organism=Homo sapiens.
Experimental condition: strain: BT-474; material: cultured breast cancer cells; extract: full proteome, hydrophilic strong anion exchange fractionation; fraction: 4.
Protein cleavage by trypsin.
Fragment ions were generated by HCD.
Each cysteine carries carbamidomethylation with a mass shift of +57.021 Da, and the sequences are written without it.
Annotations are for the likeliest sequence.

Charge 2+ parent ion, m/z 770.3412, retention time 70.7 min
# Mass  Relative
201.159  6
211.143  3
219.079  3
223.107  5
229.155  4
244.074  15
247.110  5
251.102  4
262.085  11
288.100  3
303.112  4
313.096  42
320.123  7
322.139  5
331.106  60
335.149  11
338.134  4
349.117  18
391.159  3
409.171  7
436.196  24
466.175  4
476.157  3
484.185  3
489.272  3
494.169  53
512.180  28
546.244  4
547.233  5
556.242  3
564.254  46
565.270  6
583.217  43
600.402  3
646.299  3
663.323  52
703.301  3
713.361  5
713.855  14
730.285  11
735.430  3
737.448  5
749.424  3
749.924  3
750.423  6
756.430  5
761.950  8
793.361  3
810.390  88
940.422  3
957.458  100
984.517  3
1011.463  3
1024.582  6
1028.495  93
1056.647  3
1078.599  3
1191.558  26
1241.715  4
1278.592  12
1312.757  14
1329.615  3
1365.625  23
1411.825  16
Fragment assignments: y2 +CR at 335.149, y3 +T at 436.196, y4 +Q at 564.254, y5 +V at 663.323, y6 +F at 810.390, y7 +F at 957.458, y8 +A at 1028.495, y9 +Y at 1191.558, y10 +S at 1278.592, y11 +S at 1365.625, b2 +[Carbamyl]-MS at 262.085, b3 +S at 349.117, b4 +Y at 512.180, b5 +A at 583.217, b6 +F at 730.285, y4-H2O at 546.244, y4-NH3 at 547.233, y5-NH3 at 646.299, y6-NH3 at 793.361, y8-NH3 at 1011.463, b2-H2O at 244.074, b3-H2O at 331.106, b4-H2O at 494.169, a4 at 484.185, internal SY-CO at 223.107, internal SY at 251.102, internal SSY-H2O at 320.123, internal SYA at 322.139, internal SSY at 338.134, internal SSYA at 409.171
Best match: [Carbamyl]-MSSYAFFVQTCR - 0.99
Mods: carbamylation on the N-terminus
Formula: C67H98N18O20S2
Backbone bonds with an ion: 10 of 11
Neutral mass: 1538.668 Da
Residues the ladder does not order: C11-R12